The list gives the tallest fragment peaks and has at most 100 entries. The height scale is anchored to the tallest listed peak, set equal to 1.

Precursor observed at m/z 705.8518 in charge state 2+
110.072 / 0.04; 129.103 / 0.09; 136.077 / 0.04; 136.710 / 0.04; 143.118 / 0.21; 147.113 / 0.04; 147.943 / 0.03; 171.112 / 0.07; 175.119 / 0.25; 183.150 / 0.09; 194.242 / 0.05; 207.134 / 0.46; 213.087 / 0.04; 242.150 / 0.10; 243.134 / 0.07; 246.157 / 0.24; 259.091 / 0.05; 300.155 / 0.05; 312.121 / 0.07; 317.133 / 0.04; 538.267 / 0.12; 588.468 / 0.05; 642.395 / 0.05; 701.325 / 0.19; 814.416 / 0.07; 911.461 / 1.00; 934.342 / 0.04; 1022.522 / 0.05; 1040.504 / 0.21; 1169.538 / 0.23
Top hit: AGIEEPLYYEAR
P(correct): 0.99
PTMs: none
Molecular formula: C64H95N15O21
Theoretical neutral mass: 1409.6827 Da
Precursor mass error: +4.5 ppm
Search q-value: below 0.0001
Protein match: DNA-directed RNA polymerase subunit Rpo4 (rpo4, Q8U216)
Position in protein: 31-42
Measured neutral mass: 1409.689 Da
Order taken from the database: A1-I3, Y9-E10
Fragment annotation:
m/z 175.119: y1 +R
m/z 246.157: y2 +A
m/z 538.267: y4 +YE
m/z 701.325: y5 +Y
m/z 814.416: y6 +L
m/z 911.461: y7 +P
m/z 1040.504: y8 +E
m/z 1169.538: y9 +E
m/z 242.150: b3 +AGI
m/z 143.118: int GI-CO
m/z 171.112: int GI
m/z 243.134: int IE
m/z 259.091: int EE
m/z 300.155: int GIE
m/z 136.077: immonium Y

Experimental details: Sample from Pyrococcus furiosus. The sample: material: His-tag affinity eluate from cell lysate; genotype: His-tagged rpoD (RNA polymerase subunit D); treatment: pulldown bait: His-tagged RNA polymerase; time: 12 hours growth; medium: half-strength SME with yeast extract, peptone, pyruvate; setting: 95 °C, anaerobic. Digestion was done with trypsin. For these measurements the instrument was Q Exactive HF.